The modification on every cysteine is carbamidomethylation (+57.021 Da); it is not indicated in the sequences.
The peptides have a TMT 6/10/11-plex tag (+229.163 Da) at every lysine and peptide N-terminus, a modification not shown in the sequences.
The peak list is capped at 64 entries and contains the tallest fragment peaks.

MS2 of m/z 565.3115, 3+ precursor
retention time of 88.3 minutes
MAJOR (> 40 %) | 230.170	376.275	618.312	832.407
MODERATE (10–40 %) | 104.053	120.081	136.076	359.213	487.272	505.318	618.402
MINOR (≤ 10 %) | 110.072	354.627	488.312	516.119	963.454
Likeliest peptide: EGAMVDMLLEK [very high]
Modifications: only the fixed ones
Explained intensity: 82%
Precursor neutral mass: 1692.913 Da
Order not shown by the fragments: G2-A3, V5-D6
Peak identities: 376.28 is y1; 505.32 is y2; 618.40 is y3; 359.21 is b1; 487.27 is b3; 618.31 is b4; 832.41 is b6; 963.45 is b7; 104.05 is Imm-M; 230.17 is intact tag

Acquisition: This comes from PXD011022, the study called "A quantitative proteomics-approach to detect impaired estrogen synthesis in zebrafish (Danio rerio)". Biological source: Danio rerio. Digested with trypsin. The spectra were recorded on Q Exactive.